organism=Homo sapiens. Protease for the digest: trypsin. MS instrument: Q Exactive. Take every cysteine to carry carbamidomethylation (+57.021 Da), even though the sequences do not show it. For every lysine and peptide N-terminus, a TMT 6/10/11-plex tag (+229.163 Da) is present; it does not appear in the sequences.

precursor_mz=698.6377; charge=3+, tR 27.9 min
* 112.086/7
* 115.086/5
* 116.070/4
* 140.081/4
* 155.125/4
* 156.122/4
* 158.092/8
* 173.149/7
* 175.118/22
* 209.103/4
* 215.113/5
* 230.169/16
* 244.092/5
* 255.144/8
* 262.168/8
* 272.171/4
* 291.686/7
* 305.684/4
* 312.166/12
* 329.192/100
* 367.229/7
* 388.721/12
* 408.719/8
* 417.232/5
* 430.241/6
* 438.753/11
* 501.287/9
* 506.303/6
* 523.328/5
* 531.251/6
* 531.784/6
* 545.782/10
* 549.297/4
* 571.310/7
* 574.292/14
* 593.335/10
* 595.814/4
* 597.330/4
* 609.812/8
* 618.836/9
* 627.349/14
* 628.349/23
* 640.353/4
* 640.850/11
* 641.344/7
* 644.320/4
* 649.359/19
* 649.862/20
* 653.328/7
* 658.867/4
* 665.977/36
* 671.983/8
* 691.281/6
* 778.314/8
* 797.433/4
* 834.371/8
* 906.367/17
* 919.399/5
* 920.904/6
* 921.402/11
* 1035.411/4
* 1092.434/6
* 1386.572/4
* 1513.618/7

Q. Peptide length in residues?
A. 18 residues in total.

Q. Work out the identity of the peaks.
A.
m/z 175.118: y1
m/z 272.171: y2
m/z 329.192: y3
m/z 531.251: y5
m/z 691.281: y6
m/z 778.314: y7
m/z 906.367: y9
m/z 1035.411: y10
m/z 1092.434: y11
m/z 367.229: b1
m/z 523.328: b2
m/z 262.168: b2(2+)
m/z 305.684: b3(2+)
m/z 158.092: y1-NH3
m/z 255.144: y2-NH3
m/z 312.166: y3-NH3
m/z 1386.572: y15-H3PO4
m/z 506.303: b2-NH3
m/z 593.335: b3-NH3
m/z 388.721: b5-H3PO4(2+)
m/z 417.232: b6-H3PO4(2+)
m/z 545.782: b9-H3PO4(2+)
m/z 574.292: b10-H3PO4(2+)
m/z 609.812: b11-H3PO4(2+)
m/z 653.328: b12-H3PO4(2+)
m/z 834.371: b15-H3PO4(2+)
m/z 665.977: precursor-H3PO4(3+)
m/z 244.092: GEG internal
m/z 112.086: imm. R-NH3
m/z 230.169: whole tag

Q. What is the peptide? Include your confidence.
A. HRSPS[Phospho]GAGEGASCSDGPR (confidence 98%)